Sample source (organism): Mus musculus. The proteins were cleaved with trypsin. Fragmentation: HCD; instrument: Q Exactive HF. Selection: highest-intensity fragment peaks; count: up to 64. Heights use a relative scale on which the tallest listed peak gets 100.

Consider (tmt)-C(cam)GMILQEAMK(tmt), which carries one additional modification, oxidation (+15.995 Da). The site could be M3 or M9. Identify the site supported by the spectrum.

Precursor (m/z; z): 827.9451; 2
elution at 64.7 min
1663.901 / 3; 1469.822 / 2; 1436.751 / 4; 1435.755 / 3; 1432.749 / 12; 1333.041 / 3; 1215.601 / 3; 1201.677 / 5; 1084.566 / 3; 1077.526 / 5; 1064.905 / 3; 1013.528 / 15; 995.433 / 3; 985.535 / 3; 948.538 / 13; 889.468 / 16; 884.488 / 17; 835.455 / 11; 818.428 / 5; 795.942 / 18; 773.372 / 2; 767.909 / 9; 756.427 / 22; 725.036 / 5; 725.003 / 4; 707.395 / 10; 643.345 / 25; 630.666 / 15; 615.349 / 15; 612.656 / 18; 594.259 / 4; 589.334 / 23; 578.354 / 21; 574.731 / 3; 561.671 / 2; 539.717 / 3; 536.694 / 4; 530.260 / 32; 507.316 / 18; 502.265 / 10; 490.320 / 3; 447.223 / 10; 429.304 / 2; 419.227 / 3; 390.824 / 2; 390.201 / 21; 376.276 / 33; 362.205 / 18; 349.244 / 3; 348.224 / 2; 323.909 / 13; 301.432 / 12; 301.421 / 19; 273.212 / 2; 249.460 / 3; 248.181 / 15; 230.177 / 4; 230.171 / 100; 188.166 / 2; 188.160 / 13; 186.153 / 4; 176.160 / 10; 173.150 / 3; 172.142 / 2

The assignment to M3 agrees with y(2) at 507.316, y(3) at 578.354 and y(6) at 948.538, while the assignment to M9 does not. Modification site M3, peptide (tmt)-C(cam)GM(ox)ILQEAMK(tmt).

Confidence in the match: near certain, 99%
What each peak is: 230.171 -> cleaved tag | 362.205 -> a(1) | 376.276 -> y(1) | 390.201 -> b(1) | 419.227 -> a(2) | 447.223 -> b(2) | 507.316 -> y(2) | 530.260 -> b(3)-CH4SO | 578.354 -> y(3) | 594.259 -> b(3) | 643.345 -> b(4)-CH4SO | 707.395 -> y(4) | 756.427 -> b(5)-CH4SO | 795.942 -> parent-CH4SO 2+ | 818.428 -> y(5)-NH3 | 835.455 -> y(5) | 884.488 -> b(6)-CH4SO | 948.538 -> y(6) | 1013.528 -> b(7)-CH4SO | 1077.526 -> b(7) | 1084.566 -> b(8)-CH4SO | 1201.677 -> y(9)-CH4SO | 1215.601 -> b(9)-CH4SO